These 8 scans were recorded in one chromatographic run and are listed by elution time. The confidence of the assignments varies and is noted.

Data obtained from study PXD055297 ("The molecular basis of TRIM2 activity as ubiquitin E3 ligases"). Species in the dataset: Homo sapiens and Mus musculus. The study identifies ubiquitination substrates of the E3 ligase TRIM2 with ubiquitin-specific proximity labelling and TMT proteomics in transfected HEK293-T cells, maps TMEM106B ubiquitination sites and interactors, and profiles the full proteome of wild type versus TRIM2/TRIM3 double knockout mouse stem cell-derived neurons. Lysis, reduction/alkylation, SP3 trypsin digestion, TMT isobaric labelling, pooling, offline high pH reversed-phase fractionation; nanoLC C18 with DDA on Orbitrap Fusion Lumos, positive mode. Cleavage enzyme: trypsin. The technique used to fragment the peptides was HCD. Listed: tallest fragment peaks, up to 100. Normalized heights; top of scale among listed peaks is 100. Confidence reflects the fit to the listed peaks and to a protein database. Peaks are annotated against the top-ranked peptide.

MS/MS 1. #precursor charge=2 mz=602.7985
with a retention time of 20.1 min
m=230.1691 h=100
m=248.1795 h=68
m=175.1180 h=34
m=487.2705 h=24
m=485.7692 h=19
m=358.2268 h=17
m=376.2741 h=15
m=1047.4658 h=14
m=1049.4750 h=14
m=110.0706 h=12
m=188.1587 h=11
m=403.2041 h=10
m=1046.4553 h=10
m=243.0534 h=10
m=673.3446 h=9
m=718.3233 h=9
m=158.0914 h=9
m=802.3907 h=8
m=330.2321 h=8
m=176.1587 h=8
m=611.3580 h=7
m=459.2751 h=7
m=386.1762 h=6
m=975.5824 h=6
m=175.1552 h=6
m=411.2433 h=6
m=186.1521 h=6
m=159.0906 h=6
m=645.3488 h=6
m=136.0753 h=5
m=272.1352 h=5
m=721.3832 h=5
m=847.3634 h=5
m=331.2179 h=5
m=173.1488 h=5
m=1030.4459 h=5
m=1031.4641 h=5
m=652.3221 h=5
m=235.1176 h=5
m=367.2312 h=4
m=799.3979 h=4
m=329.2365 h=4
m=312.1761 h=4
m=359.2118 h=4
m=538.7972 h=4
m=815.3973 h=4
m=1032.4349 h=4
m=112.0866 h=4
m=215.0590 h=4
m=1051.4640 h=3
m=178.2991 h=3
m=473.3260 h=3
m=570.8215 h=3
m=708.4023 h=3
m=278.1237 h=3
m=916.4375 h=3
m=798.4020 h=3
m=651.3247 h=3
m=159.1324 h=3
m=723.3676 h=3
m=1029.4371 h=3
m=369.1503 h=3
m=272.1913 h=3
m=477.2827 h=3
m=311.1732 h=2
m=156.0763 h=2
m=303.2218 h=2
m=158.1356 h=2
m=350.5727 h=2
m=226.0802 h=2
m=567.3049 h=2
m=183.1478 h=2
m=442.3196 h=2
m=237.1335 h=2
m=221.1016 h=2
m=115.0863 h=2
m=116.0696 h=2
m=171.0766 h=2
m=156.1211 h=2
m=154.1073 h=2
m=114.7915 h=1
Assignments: 175.1180 -> y1, 403.2041 -> y3, 718.3233 -> y5, 847.3634 -> y6, 358.2268 -> b1, 487.2705 -> b2, 673.3446 -> b3, 802.3907 -> b4, 916.4375 -> b5, 158.0914 -> y1-NH3, 272.1352 -> y2-NH3, 386.1762 -> y3-NH3, 330.2321 -> a1, 459.2751 -> a2, 645.3488 -> a3, 112.0866 -> immonium R-NH3, 159.0906 -> immonium W, 230.1691 -> whole tag
Proposed sequence: [+229.1629]-QEWENNR
Assignment confidence: 99%
Alternatives: none found
Modified residues: a TMT 6/10/11-plex tag on the N-terminus
Precursor neutral mass: 1203.582 Da

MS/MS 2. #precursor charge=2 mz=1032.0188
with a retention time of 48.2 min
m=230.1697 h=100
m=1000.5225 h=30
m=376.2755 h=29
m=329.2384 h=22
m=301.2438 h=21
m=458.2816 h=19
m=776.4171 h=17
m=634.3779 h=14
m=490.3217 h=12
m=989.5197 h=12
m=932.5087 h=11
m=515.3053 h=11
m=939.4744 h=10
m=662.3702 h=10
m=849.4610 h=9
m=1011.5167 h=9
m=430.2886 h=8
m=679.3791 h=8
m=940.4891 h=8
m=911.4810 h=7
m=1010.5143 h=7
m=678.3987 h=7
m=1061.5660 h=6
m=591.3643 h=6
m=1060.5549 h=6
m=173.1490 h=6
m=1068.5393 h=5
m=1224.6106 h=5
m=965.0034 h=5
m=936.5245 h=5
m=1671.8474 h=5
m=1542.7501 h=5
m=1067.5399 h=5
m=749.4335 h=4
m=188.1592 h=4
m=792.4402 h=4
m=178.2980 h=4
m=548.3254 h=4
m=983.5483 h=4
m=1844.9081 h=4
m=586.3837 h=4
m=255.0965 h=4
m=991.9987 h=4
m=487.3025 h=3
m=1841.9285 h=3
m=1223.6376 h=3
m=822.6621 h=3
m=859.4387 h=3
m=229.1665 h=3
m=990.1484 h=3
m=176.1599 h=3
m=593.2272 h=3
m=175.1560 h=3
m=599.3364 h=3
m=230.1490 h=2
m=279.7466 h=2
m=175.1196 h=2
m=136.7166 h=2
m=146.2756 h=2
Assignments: 376.2755 -> y1, 490.3217 -> y2, 591.3643 -> y3, 678.3987 -> y4, 792.4402 -> y5, 849.4610 -> y6, 329.2384 -> b1, 458.2816 -> b2, 515.3053 -> b3, 662.3702 -> b4, 776.4171 -> b5, 939.4744 -> b6, 1010.5143 -> b7, 1067.5399 -> b8, 989.5197 -> y8-CH4SO, 1060.5549 -> y9-CH4SO, 301.2438 -> a1, 430.2886 -> a2, 487.3025 -> a3, 634.3779 -> a4, 911.4810 -> a6, 230.1697 -> whole tag, 1061.5660 -> y9-CH4SO+i, 1068.5393 -> b8+i
Proposed sequence: [+229.1629]-VEGFNYAGM[+15.9949]GNSTNK[+229.1629]
Assignment confidence: 99%
Alternatives: none found
Modified residues: a TMT 6/10/11-plex tag on the N-terminus, oxidation on M9 and a TMT 6/10/11-plex tag on K15
Precursor neutral mass: 2062.023 Da

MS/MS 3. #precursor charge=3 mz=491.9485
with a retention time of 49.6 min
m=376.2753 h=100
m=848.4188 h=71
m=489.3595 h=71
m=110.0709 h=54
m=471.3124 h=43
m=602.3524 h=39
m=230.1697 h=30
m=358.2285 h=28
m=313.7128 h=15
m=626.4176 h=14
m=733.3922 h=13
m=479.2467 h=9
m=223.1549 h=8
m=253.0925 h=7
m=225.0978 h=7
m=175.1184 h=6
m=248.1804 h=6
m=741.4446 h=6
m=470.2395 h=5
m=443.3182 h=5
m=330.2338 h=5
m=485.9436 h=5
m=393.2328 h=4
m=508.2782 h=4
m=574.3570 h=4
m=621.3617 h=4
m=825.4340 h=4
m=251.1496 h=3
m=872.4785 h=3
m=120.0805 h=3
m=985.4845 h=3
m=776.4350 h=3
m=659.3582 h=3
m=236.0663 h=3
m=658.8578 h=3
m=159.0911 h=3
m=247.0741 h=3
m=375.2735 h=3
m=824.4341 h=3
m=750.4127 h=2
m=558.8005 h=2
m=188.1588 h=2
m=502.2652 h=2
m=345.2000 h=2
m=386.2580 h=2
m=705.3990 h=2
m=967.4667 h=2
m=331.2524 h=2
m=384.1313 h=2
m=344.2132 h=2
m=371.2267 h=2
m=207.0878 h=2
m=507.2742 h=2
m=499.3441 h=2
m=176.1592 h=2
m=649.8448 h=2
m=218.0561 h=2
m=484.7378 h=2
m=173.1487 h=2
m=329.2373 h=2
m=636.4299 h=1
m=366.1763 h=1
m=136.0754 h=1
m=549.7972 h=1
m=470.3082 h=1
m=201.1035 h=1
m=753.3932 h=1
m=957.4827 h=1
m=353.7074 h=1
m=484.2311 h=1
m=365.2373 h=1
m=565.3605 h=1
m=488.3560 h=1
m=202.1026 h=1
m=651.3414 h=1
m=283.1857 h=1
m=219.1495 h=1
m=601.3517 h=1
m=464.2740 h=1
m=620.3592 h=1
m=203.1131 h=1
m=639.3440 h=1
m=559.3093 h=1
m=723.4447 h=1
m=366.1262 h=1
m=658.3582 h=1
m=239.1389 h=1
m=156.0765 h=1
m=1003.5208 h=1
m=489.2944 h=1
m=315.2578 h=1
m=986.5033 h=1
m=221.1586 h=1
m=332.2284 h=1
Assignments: 376.2753 -> y1, 489.3595 -> y2, 626.4176 -> y3, 313.7128 -> y3(2+), 741.4446 -> y4, 371.2267 -> y4(2+), 872.4785 -> y5, 1003.5208 -> y6, 502.2652 -> y6(2+), 358.2285 -> b1, 471.3124 -> b2, 602.3524 -> b3, 733.3922 -> b4, 848.4188 -> b5, 985.4845 -> b6, 986.5033 -> y6-NH3, 549.7972 -> y7-H2O(2+), 967.4667 -> b6-H2O, 330.2338 -> a1, 443.3182 -> a2, 574.3570 -> a3, 705.3990 -> a4, 957.4827 -> a6, 485.9436 -> p-H2O(3+), 223.1549 -> internal HI-CO, 225.0978 -> internal DH-CO, 247.0741 -> internal MD, 251.1496 -> internal HI, 253.0925 -> internal DH, 366.1763 -> internal DHI, 384.1313 -> internal MDH, 110.0709 -> immonium H, 230.1697 -> whole tag
Proposed sequence: [+229.1629]-QLMMDHIK[+229.1629]
Assignment confidence: 99%
Alternatives: none found
Modified residues: a TMT 6/10/11-plex tag on the N-terminus and a TMT 6/10/11-plex tag on K8
Precursor neutral mass: 1472.824 Da

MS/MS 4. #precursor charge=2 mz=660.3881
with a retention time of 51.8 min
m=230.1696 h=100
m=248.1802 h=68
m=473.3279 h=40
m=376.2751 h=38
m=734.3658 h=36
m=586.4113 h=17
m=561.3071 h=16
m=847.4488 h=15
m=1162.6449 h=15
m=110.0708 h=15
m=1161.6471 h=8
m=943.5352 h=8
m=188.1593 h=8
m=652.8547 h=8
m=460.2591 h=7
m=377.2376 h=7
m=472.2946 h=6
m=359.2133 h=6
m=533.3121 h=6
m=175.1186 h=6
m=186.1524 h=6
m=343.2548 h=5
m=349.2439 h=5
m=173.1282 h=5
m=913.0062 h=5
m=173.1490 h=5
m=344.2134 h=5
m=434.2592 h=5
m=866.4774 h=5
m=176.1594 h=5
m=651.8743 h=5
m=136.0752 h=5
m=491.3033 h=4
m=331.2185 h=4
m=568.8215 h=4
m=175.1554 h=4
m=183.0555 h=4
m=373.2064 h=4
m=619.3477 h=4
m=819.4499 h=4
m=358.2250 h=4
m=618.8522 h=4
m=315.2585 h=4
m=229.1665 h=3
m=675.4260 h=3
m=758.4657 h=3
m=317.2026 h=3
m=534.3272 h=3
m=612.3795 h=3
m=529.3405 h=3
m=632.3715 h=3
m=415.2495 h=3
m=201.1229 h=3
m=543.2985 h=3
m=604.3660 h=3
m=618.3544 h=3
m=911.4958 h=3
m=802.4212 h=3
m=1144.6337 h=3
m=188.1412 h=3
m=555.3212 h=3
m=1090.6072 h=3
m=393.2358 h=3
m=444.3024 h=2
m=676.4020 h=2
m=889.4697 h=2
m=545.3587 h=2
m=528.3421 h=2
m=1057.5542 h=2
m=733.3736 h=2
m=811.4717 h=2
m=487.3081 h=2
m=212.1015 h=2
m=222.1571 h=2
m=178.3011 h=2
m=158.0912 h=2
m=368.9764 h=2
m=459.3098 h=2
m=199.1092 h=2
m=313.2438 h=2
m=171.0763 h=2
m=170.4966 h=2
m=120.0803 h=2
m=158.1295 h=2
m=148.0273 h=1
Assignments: 376.2751 -> y1, 473.3279 -> y2, 586.4113 -> y3, 758.4657 -> y5, 943.5352 -> y7, 377.2376 -> b1, 434.2592 -> b2, 734.3658 -> b5, 847.4488 -> b6, 349.2439 -> a1, 534.3272 -> a3, 819.4499 -> a6, 651.8743 -> p-NH3(2+), 120.0803 -> immonium F, 230.1696 -> whole tag
Proposed sequence: [+229.1629]-FGQGDLPK[+229.1629]
Assignment confidence: 99%
Alternatives: none found
Modified residues: a TMT 6/10/11-plex tag on the N-terminus and a TMT 6/10/11-plex tag on K8
Precursor neutral mass: 1318.762 Da

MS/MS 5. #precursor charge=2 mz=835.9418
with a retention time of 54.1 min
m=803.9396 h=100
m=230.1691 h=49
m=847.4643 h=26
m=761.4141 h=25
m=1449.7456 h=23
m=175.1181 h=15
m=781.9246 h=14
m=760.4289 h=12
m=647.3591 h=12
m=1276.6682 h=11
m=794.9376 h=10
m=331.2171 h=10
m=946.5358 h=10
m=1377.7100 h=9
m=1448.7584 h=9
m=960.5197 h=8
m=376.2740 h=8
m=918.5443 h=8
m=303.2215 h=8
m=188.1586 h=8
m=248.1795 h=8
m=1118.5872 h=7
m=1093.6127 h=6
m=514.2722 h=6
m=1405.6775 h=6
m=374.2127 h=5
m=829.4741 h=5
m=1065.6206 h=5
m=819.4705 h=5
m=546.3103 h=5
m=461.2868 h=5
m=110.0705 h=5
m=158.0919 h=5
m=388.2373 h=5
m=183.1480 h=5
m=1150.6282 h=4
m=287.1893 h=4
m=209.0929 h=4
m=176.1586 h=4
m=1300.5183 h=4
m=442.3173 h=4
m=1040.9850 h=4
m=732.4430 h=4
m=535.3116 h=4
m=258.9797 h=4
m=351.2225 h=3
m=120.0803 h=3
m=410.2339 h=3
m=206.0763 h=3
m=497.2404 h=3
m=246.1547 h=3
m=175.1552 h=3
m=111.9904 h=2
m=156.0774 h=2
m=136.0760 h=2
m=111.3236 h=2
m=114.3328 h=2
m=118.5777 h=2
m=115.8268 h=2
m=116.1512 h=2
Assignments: 175.1181 -> y1, 246.1547 -> y2, 374.2127 -> y3, 331.2171 -> b1, 388.2373 -> b2, 546.3103 -> b4, 647.3591 -> b5, 760.4289 -> b6, 847.4643 -> b7, 946.5358 -> b8, 1093.6127 -> b9, 1150.6282 -> b10, 158.0919 -> y1-NH3, 514.2722 -> y5-CH4SO, 960.5197 -> y9-CH4SO, 1118.5872 -> y11-CH4SO, 303.2215 -> a1, 461.2868 -> a3, 732.4430 -> a6, 819.4705 -> a7, 918.5443 -> a8, 803.9396 -> p-CH4SO(2+), 120.0803 -> immonium F, 230.1691 -> whole tag
Proposed sequence: [+229.1629]-TGTGTLSVFGM[+15.9949]QAR
Assignment confidence: 99%
Alternatives: none found
Modified residues: a TMT 6/10/11-plex tag on the N-terminus and oxidation on M11
Precursor neutral mass: 1669.869 Da

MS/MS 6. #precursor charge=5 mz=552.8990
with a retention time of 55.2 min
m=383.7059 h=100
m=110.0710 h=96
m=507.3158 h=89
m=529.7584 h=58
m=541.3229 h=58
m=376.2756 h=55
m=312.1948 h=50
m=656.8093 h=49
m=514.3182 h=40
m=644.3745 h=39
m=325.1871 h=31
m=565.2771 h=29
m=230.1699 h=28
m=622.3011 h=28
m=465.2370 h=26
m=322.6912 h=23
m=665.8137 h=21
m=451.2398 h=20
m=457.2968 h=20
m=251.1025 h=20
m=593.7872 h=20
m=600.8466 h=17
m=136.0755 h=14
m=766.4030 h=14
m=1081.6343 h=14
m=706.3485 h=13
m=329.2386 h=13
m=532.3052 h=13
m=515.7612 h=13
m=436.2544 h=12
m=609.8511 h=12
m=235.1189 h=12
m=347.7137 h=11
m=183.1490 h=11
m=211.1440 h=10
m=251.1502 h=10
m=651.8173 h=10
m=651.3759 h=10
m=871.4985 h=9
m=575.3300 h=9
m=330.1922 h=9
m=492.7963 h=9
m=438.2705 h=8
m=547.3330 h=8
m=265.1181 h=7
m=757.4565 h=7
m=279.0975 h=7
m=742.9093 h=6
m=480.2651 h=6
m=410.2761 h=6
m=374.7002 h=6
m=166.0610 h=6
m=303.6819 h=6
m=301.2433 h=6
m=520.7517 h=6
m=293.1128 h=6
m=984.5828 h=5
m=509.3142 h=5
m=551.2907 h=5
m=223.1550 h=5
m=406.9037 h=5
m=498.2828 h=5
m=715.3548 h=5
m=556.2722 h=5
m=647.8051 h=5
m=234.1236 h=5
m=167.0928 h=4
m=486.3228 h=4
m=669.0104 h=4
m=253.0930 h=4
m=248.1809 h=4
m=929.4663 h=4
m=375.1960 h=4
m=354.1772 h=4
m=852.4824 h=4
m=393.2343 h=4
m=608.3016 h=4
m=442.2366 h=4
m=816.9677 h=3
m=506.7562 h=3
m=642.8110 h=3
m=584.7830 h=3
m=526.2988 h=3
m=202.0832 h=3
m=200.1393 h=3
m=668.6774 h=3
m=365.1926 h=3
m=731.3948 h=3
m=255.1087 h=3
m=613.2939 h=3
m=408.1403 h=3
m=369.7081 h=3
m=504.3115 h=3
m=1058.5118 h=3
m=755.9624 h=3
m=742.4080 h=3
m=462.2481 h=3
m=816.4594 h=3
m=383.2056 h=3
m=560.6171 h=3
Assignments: 376.2756 -> y1, 507.3158 -> y2, 644.3745 -> y3, 322.6912 -> y3(2+), 757.4565 -> y4, 871.4985 -> y5, 436.2544 -> y5(2+), 984.5828 -> y6, 492.7963 -> y6(2+), 1081.6343 -> y7, 541.3229 -> y7(2+), 609.8511 -> y8(2+), 406.9037 -> y8(3+), 816.4594 -> y13(2+), 329.2386 -> b1, 457.2968 -> b2, 514.3182 -> b3, 651.3759 -> b4, 766.4030 -> b5, 383.7059 -> b5(2+), 929.4663 -> b6, 465.2370 -> b6(2+), 1058.5118 -> b7, 529.7584 -> b7(2+), 565.2771 -> b8(2+), 593.7872 -> b9(2+), 622.3011 -> b10(2+), 665.8137 -> b11(2+), 715.3548 -> b12(2+), 560.6171 -> b14(3+), 668.6774 -> b17(3+), 374.7002 -> b5-H2O(2+), 375.1960 -> b5-NH3(2+), 520.7517 -> b7-H2O(2+), 556.2722 -> b8-H2O(2+), 584.7830 -> b9-H2O(2+), 613.2939 -> b10-H2O(2+), 656.8093 -> b11-H2O(2+), 706.3485 -> b12-H2O(2+), 301.2433 -> a1, 486.3228 -> a3, 183.1490 -> internal PL-CO, 202.0832 -> internal GGS, 211.1440 -> internal PL, 223.1550 -> internal IH-CO, 235.1189 -> internal HP, 251.1025 -> internal DY-CO, 251.1502 -> internal IH, 253.0930 -> internal HD, 265.1181 -> internal YE-CO, 279.0975 -> internal DY, 293.1128 -> internal YE, 325.1871 -> internal PLN, 365.1926 -> internal NLH, 408.1403 -> internal DYE, 438.2705 -> internal PLNL, 462.2481 -> internal HPLN, 575.3300 -> internal PLNLH, 110.0710 -> immonium H, 136.0755 -> immonium Y, 230.1699 -> whole tag, 669.0104 -> b17(3+)+i, 816.9677 -> y13(2+)+i
Proposed sequence: [+229.1629]-VQGHDYEAGGSVIHPLNLHMK[+229.1629]
Assignment confidence: 99%
Alternatives: none found
Modified residues: a TMT 6/10/11-plex tag on the N-terminus and a TMT 6/10/11-plex tag on K21
Precursor neutral mass: 2759.459 Da

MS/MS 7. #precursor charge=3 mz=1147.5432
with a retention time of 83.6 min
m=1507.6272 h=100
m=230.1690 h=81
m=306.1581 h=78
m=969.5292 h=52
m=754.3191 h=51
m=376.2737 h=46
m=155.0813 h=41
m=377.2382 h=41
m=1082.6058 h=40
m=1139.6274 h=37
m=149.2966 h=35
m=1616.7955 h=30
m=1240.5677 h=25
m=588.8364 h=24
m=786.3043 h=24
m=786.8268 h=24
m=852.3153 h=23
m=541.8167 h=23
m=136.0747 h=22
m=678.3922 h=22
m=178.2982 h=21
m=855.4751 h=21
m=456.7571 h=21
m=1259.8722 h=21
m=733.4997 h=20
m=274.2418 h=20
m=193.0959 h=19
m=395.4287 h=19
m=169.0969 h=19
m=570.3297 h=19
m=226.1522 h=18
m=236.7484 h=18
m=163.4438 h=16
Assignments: 306.1581 -> y2, 786.3043 -> y15(2+), 377.2382 -> b1, 855.4751 -> b7, 969.5292 -> b9, 1082.6058 -> b10, 1139.6274 -> b11, 1616.7955 -> b15, 136.0747 -> immonium Y, 230.1690 -> whole tag
Proposed sequence: [+229.1629]-FPPLGGGGGIGYEANPGVPPATM[+15.9949]SGSMMGSDMR
Assignment confidence: 20%
Alternatives: [+229.1629]-FPPLGGGGGIGYEANPGVPPATMSGSMM[+15.9949]GSDMR, probability 20%; [+229.1629]-FPPLGGGGGIGYEANPGVPPATMSGSM[+15.9949]MGSDMR, probability 20%
Localization is not certain.
Precursor neutral mass: 3439.608 Da

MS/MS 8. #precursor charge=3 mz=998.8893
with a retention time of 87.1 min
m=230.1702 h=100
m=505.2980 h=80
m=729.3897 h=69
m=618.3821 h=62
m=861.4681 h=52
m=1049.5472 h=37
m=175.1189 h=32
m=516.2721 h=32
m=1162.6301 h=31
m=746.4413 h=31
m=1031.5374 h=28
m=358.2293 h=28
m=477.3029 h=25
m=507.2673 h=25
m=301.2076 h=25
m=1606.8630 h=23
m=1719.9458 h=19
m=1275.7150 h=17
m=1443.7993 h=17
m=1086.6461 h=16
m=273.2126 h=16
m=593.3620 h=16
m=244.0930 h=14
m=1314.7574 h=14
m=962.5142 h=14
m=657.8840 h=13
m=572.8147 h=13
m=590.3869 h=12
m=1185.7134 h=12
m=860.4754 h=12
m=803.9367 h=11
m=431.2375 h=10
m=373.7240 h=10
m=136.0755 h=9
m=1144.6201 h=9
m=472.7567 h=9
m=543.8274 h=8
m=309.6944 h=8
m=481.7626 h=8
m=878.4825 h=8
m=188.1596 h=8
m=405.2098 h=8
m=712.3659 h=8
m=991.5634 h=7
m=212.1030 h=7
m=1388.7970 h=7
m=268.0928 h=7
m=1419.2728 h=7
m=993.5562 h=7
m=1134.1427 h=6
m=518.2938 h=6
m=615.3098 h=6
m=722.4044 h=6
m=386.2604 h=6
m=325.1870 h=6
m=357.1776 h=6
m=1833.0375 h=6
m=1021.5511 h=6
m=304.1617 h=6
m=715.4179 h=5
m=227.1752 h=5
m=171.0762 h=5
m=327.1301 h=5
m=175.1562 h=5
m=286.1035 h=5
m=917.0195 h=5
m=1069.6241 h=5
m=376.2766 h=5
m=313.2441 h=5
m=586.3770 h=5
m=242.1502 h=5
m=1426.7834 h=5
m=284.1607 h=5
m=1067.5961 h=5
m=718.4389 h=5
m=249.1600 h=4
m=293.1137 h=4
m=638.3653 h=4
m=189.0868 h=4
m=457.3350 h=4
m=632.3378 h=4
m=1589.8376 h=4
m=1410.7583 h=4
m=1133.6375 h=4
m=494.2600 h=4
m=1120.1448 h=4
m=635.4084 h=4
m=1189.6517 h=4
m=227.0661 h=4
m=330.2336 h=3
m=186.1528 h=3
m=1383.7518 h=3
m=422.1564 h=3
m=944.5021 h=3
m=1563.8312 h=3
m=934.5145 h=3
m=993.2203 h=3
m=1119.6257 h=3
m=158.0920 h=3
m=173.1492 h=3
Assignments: 175.1189 -> y1, 304.1617 -> y2, 405.2098 -> y3, 518.2938 -> y4, 632.3378 -> y5, 729.3897 -> y6, 1086.6461 -> y7, 543.8274 -> y7(2+), 1185.7134 -> y8, 593.3620 -> y8(2+), 1314.7574 -> y9, 657.8840 -> y9(2+), 1443.7993 -> y10, 722.4044 -> y10(2+), 1606.8630 -> y11, 803.9367 -> y11(2+), 1719.9458 -> y12, 860.4754 -> y12(2+), 1833.0375 -> y13, 917.0195 -> y13(2+), 1067.5961 -> y16(2+), 301.2076 -> b1, 358.2293 -> b2, 505.2980 -> b3, 618.3821 -> b4, 746.4413 -> b5, 861.4681 -> b6, 962.5142 -> b7, 1049.5472 -> b8, 1162.6301 -> b9, 1275.7150 -> b10, 1388.7970 -> b11, 1133.6375 -> b16(2+), 158.0920 -> y1-NH3, 615.3098 -> y5-NH3, 712.3659 -> y6-NH3, 1069.6241 -> y7-NH3, 1426.7834 -> y10-NH3, 1589.8376 -> y11-NH3, 944.5021 -> b7-H2O, 1031.5374 -> b8-H2O, 1144.6201 -> b9-H2O, 273.2126 -> a1, 330.2336 -> a2, 477.3029 -> a3, 590.3869 -> a4, 934.5145 -> a7, 1021.5511 -> a8, 993.2203 -> p-NH3(3+), 171.0762 -> internal TS-H2O, 189.0868 -> internal TS, 212.1030 -> internal PN, 227.1752 -> internal LI, 242.1502 -> internal IQ, 244.0930 -> internal QD, 293.1137 -> internal YE, 325.1870 -> internal PNL, 357.1776 -> internal IQD, 422.1564 -> internal YEE, 457.3350 -> internal VK[+229.1629], 586.3770 -> internal EVK[+229.1629], 715.4179 -> internal EEVK[+229.1629], 136.0755 -> immonium Y, 230.1702 -> whole tag, 993.5562 -> p-NH3(3+)+i, 1134.1427 -> b16(2+)+i
Proposed sequence: [+229.1629]-AGFIQDTSLILYEEVK[+229.1629]PNLTER
Assignment confidence: 99%
Alternatives: none found
Modified residues: a TMT 6/10/11-plex tag on the N-terminus and a TMT 6/10/11-plex tag on K16
Precursor neutral mass: 2993.646 Da